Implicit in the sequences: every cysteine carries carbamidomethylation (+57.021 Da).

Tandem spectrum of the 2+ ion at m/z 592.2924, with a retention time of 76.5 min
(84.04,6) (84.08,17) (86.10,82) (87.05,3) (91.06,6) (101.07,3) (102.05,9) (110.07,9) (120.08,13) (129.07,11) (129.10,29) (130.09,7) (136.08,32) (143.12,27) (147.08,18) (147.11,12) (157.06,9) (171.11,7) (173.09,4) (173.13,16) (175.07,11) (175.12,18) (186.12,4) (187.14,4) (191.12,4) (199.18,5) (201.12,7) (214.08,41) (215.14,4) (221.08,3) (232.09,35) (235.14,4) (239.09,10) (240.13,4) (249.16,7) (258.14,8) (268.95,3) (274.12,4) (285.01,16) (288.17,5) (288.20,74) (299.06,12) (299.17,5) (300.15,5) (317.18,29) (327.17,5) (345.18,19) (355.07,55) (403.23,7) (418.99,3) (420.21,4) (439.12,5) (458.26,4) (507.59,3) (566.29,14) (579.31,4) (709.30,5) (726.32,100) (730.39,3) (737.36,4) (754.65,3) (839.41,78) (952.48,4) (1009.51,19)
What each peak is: 175.12 [y1 +R], 288.20 [y2 +I], 403.23 [y3 +D], 566.29 [y4 +Y], 726.32 [y5 +C], 839.41 [y6 +I], 420.21 [y6 2+], 952.48 [y7 +L], 1009.51 [y8 +G], 175.07 [b2 +SS], 232.09 [b3 +G], 345.18 [b4 +L], 458.26 [b5 +I], 709.30 [y5-NH3], 157.06 [b2-H2O], 214.08 [b3-H2O], 327.17 [b4-H2O], 147.08 [a2], 317.18 [a4], 143.12 [internal-GL-CO], 171.11 [internal-GL], 240.13 [internal-SGL-H2O], 258.14 [internal-SGL], 274.12 [internal-IC], 439.12 [internal-CYD], 86.10 [immonium L/I], 136.08 [immonium Y]
Best match: SSGLICYDIR
Est. probability: 99%
Close rivals: none close
PTMs: only the fixed ones | Molecular formula: C50H82N14O17S | Share of listed intensity explained: 67% | Bonds covered: 8 of 9 | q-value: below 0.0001 | Protein match: Hydrolase (BATR1942_04540, A0ABM5LW32) | Position in protein: 140-149 | Observed mass: 1182.570 Da

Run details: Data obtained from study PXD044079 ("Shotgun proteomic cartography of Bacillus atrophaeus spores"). The biological material was derived from Bacillus atrophaeus ATCC 9372. The enzyme used for digestion was trypsin. Mass spectrometer used: Q Exactive HF.